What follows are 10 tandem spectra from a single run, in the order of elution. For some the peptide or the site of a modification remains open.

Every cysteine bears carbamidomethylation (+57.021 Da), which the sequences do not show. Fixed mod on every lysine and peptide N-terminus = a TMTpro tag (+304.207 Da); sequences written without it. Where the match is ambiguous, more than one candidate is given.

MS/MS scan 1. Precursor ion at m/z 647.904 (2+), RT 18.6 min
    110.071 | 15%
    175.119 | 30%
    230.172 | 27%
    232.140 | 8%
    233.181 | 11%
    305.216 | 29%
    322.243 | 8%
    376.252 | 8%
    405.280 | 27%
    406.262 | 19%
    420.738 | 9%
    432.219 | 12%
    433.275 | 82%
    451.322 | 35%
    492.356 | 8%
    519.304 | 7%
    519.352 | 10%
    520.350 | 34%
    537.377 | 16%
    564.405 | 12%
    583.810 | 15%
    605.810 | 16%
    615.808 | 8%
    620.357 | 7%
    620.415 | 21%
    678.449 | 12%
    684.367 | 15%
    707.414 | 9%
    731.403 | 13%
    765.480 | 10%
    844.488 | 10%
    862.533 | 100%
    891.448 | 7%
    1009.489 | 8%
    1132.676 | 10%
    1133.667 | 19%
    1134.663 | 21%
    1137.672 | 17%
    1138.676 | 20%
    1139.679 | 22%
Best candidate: AGPSVGAK (confidence 80%); alternatively something unlisted (confidence 20%)
Labelled peaks:
y1: 451.322
y4: 678.449
y5: 765.480
y6: 862.533
b1: 376.252
b2: 433.275
b7: 844.488
a2: 405.280
cleaved tag: 305.216

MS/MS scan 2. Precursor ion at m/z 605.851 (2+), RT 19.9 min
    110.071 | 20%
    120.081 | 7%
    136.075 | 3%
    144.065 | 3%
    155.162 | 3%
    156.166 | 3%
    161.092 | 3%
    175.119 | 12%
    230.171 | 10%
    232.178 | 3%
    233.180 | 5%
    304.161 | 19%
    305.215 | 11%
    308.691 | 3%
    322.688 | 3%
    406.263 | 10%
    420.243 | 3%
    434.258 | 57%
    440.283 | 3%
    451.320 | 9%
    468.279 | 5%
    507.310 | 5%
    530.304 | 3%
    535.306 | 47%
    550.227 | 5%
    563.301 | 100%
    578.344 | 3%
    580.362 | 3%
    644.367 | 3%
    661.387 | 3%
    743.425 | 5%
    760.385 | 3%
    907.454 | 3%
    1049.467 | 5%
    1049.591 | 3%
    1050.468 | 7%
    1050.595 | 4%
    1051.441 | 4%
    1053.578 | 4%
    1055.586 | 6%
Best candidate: none found

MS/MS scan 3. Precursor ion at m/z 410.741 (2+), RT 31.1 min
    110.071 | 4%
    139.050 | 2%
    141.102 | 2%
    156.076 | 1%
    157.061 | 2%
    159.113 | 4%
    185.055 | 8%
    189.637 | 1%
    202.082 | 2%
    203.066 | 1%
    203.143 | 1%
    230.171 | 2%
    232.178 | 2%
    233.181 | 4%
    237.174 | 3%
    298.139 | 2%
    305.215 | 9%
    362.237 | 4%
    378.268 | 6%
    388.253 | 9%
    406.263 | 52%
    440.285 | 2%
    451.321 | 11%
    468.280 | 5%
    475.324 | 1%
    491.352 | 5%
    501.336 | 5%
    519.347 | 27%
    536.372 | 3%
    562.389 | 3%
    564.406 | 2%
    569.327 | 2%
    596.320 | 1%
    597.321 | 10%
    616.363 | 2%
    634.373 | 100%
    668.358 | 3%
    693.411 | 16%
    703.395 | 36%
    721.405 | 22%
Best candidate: not identified

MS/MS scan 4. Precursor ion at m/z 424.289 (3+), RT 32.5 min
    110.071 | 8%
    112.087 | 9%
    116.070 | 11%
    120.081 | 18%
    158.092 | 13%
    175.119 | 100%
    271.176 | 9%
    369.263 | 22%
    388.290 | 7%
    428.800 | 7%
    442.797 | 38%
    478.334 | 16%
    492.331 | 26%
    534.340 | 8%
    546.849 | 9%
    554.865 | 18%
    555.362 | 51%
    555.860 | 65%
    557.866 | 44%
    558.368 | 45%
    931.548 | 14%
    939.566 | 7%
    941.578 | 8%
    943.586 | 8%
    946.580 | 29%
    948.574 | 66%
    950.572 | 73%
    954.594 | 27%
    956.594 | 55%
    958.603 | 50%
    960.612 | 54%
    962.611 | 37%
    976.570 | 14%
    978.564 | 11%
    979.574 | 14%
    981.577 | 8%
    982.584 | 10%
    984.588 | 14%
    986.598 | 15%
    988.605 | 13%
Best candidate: unassigned

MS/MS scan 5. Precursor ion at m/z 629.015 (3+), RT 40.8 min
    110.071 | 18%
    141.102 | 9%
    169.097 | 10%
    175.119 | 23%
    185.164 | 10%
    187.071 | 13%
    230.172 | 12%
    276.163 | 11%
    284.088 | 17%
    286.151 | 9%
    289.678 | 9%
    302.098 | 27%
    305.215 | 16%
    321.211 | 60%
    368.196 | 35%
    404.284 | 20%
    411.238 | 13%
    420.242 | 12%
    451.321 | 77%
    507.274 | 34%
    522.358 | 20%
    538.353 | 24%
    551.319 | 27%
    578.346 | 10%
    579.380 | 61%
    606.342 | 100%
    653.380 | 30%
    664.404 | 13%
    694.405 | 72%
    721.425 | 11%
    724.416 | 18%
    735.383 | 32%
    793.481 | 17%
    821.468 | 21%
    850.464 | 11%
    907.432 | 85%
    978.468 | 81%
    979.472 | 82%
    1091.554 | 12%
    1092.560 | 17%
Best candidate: AIHEVFEVGVTSHR (confidence 35%); alternatively SKAEMRHTCR with an M+1 precursor (confidence 10%); alternatively something unlisted (confidence 55%)
Different peptides fit this precursor.
Labelled peaks, assuming the first:
y1: 175.119
b8-H2O^2: 606.342
immonium H: 110.071
cleaved tag: 305.215

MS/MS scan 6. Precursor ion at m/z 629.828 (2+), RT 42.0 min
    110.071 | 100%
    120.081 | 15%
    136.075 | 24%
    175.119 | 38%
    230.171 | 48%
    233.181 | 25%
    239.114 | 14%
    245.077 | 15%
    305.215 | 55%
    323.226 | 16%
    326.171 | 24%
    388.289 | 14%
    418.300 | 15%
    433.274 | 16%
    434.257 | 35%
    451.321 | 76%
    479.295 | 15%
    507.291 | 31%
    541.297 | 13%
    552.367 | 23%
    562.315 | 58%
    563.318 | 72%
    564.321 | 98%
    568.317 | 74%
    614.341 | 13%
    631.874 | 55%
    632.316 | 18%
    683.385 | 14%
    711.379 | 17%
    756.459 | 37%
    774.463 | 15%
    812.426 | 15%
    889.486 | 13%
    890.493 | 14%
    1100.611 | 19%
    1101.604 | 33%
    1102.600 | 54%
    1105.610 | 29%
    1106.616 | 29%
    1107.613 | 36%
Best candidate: unknown

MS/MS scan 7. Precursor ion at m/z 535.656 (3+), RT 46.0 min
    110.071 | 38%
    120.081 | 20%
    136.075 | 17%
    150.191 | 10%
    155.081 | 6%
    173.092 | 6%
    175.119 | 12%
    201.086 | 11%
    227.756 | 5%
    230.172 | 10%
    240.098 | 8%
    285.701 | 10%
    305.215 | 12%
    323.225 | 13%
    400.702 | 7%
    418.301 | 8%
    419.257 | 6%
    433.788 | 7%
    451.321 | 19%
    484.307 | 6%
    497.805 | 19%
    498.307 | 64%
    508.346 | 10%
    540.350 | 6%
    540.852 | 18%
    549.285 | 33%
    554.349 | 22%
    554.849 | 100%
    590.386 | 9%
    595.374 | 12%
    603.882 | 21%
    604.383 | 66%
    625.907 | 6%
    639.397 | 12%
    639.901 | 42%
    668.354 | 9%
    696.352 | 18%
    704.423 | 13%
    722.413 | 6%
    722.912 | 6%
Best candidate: none found

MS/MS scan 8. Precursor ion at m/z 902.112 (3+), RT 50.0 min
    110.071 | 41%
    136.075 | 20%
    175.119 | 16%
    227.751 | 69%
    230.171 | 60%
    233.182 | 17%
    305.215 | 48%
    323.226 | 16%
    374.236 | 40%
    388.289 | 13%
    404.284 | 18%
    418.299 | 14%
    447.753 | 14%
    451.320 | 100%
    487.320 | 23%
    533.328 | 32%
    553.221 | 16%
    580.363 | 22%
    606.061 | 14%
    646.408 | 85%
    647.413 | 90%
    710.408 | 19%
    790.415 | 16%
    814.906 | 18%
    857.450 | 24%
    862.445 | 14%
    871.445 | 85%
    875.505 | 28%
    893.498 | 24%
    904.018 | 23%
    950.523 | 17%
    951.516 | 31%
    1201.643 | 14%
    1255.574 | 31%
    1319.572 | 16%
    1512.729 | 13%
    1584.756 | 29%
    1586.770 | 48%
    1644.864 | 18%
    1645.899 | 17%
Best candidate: no peptide assigned

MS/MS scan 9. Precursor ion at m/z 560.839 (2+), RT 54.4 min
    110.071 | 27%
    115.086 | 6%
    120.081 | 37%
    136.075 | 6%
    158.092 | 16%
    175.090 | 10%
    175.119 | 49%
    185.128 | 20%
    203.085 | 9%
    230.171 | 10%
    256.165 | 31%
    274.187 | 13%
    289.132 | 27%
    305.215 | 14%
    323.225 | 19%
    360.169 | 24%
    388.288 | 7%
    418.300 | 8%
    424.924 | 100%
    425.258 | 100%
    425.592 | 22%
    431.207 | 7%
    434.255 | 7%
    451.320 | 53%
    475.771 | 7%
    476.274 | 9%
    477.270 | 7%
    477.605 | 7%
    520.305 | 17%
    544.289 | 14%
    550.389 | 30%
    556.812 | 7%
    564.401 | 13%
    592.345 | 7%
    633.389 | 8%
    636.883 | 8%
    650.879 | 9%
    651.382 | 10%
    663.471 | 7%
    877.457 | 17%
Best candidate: unknown

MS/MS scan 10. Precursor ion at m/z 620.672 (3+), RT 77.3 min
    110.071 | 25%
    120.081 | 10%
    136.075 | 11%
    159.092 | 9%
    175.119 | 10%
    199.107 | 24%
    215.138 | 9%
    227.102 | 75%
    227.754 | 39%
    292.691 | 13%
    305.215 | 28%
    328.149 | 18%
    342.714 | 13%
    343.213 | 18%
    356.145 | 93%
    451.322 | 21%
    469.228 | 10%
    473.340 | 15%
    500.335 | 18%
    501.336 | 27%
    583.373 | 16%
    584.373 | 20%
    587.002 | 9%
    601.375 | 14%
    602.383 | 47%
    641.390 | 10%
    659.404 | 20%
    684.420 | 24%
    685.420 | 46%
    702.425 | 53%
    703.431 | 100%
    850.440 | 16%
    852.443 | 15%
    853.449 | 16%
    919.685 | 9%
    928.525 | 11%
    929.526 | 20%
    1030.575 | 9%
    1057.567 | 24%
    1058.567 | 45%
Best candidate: unknown

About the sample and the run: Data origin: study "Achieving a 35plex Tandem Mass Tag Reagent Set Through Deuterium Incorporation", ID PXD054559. Sample species: Homo sapiens. Experimental condition: material: cells. Enzyme used for proteolysis: trypsin. Fragmentation technique: HCD.